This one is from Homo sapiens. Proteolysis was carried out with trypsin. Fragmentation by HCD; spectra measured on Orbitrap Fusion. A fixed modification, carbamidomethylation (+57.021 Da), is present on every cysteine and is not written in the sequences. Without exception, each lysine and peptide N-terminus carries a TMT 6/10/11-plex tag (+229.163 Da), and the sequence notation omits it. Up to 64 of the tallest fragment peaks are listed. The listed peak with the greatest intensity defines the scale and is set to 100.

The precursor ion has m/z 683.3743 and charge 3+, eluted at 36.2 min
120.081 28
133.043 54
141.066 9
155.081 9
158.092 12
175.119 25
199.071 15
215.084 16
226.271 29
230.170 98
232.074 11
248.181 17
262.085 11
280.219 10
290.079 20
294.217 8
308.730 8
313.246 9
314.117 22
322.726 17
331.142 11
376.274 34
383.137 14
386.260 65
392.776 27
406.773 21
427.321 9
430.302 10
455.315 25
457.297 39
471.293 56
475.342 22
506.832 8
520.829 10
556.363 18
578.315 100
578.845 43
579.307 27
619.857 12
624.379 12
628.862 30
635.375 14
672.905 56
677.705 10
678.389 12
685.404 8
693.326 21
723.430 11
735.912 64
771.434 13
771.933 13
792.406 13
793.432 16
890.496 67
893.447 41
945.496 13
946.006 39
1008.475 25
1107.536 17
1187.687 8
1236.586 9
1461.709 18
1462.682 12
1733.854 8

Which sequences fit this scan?
KGPAEVDTVDAFQGR, 0.99

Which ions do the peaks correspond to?
Imm-F: 120.081
y_1-NH3+: 158.092
y_1+: 175.119
intact tag: 230.170
b_1++: 294.217
b_2++: 322.726
b_4++: 406.773
b_5++: 471.293
b_6++: 520.829
y_5+: 578.315
b_8-H2O++: 619.857
b_8++: 628.862
precursor-NH3+++: 677.705
b_9++: 678.389
y_6+: 693.326
b_10++: 735.912
b_11++: 771.434
b_11++ iso1: 771.933
y_7+: 792.406
y_8+: 893.447
y_9+: 1008.475
y_10+: 1107.536
y_11+: 1236.586
y_14+: 1461.709

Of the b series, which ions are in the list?
b1, b2, b4, b5, b6, b8, b9, b10 and b11.

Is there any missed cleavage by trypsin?
Yes, 1; the enzyme did not cut after K1.

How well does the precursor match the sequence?
The computed m/z is 683.3774; the error is therefore -4.5 ppm.

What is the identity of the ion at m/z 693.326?
m/z 693.326, ion y_6+, the last 6 residues (DAFQGR), charge 1+.